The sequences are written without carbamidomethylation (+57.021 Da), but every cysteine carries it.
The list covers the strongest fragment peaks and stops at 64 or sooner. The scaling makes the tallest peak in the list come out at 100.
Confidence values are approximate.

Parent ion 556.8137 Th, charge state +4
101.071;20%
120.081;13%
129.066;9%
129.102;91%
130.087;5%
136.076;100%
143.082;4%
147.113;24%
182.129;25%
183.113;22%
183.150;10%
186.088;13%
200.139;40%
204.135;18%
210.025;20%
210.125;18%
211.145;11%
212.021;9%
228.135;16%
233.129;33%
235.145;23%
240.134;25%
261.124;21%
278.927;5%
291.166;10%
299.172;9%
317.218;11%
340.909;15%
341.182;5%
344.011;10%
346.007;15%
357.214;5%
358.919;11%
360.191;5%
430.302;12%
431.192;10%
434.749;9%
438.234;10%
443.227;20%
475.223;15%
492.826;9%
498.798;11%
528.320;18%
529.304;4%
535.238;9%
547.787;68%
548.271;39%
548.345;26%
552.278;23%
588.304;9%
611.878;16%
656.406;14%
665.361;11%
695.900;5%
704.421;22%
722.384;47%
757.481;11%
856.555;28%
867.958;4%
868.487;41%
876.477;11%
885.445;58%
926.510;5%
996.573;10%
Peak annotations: 147.113 = y_1, 317.218 = y_3, 528.320 = y_5, 656.406 = y_6, 868.487 = y_8, 434.749 = y_8^2+, 996.573 = y_9, 498.798 = y_9^2+, 611.878 = y_11^2+, 704.421 = y_13^2+, 876.477 = y_16^2+, 211.145 = b_2, 588.304 = b_5, 129.102 = y_1-H2O, 130.087 = y_1-NH3, 695.900 = y_13-NH3^2+, 867.958 = y_16-NH3^2+, 183.150 = a_2, 299.172 = internal GQL, 341.182 = internal KPD, 360.191 = internal PYV, 438.234 = internal PDKP, 475.223 = internal PYVD, 552.278 = internal PDKPN, 101.071 = immonium Q, 136.076 = immonium Y
Interpretation: IPYVDTQGQLIKPDKPNGIK (confidence 99%)
Calculated mass: 2223.2263 Da
Intensity explained: 41%
Bond coverage: 11 of 19
Protein match: UDP-N-acetylhexosamine pyrophosphorylase (UAP1, Q16222)
Order not shown by the fragments: I1-P2, Y3-V4, T6-Q7, G8-Q9, P13-D14, P16-N17, G18-I19

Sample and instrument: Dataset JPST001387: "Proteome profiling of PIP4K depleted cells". The sample derives from Homo sapiens. The sample was digested using trypsin. Instrument for these spectra: Q Exactive.